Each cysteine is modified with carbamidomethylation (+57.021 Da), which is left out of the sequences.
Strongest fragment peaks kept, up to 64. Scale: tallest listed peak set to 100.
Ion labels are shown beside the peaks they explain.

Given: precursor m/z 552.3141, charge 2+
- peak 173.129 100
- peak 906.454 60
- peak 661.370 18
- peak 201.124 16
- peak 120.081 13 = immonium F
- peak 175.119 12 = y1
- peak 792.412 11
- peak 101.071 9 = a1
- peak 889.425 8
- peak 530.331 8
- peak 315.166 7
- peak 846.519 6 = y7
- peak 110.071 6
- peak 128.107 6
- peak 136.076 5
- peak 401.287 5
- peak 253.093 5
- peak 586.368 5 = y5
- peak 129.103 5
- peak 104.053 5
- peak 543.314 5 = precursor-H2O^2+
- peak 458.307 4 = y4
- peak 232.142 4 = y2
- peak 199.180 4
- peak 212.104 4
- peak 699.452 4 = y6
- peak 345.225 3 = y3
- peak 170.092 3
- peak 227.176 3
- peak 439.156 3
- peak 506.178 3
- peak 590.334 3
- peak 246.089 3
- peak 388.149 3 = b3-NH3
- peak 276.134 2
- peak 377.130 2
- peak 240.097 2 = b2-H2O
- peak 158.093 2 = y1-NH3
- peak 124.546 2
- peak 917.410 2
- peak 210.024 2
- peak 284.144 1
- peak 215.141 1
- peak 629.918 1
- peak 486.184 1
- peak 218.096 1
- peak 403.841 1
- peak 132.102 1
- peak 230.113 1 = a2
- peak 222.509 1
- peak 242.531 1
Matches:
* QEFLQLIGR - secure
Calculated mass: 1102.6135 Da; Cleavages seen: 7 of 8; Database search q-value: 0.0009; Order taken from the database: Q1-E2

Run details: The sample was digested using trypsin. These spectra were measured on Orbitrap Fusion. Fragments with a clear isotope pattern were recalculated as singly charged ions.